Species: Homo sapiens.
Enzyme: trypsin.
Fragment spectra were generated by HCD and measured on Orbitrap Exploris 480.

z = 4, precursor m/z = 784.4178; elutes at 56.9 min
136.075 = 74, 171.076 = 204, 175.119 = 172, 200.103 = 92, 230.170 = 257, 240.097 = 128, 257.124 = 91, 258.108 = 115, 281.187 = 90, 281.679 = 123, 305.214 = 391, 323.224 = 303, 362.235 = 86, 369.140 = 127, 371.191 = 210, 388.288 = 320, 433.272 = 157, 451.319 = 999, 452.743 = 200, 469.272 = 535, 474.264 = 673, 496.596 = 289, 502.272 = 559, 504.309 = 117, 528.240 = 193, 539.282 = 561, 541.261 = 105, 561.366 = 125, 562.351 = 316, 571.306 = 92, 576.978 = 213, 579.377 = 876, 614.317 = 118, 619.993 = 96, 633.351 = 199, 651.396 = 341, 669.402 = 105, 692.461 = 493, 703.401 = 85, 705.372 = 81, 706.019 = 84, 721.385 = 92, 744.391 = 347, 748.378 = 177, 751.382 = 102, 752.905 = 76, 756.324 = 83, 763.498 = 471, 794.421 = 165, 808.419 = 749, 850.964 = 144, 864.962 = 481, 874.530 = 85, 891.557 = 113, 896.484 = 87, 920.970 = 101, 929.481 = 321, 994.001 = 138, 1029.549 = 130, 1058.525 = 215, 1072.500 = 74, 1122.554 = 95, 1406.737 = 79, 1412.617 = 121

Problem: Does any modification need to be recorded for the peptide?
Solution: The answer is yes: a TMTpro tag on the N-terminus, trioxidation on C6, a TMTpro tag on K7 and a TMTpro tag on K18.

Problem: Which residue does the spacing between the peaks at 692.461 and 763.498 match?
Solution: The step is 71.037; alanine (A) has residue mass 71.037 and matches it.

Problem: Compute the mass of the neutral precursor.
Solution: Neutral mass = 4 × (m/z − 1.00728) = 3133.642 Da.

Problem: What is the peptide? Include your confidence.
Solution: (tmtpro)-QAEDRC(triox)K(tmtpro)QLEEEQQALQK(tmtpro)
Probability: 0.90
Next best: n/a

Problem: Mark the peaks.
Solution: 451.32 -> y1; 579.38 -> y2; 692.46 -> y3; 763.50 -> y4; 891.56 -> y5; 1406.74 -> y9; 433.27 -> b1; 504.31 -> b2; 633.35 -> b3; 748.38 -> b4; 452.74 -> b5++; 528.24 -> b6++; 744.39 -> b7++; 496.60 -> b7+++; 808.42 -> b8++; 539.28 -> b8+++; 864.96 -> b9++; 576.98 -> b9+++; 929.48 -> b10++; 619.99 -> b10+++; 994.00 -> b11++; 1058.53 -> b12++; 706.02 -> b12+++; 1122.55 -> b13++; 561.37 -> y2-H2O; 562.35 -> y2-NH3; 281.68 -> y2-NH3++; 874.53 -> y5-NH3; 920.97 -> b10-NH3++; 200.10 -> internal QA; 240.10 -> internal EQ-H2O; 257.12 -> internal QQ; 258.11 -> internal EQ; 371.19 -> internal QLE; 305.21 -> whole tag

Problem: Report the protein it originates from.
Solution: Tropomyosin beta chain (TPM2, P07951), residues 31 to 48.

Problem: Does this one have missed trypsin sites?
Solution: Missed cleavages: 2; C-terminal to R5 and K7.

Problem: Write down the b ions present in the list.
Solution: b1, b2, b3, b4, b5, b6, b7, b8, b9, b10, b11, b12 and b13.

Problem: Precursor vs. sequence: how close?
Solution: Calculation gives m/z 784.4197, hence an error of -2.4 ppm.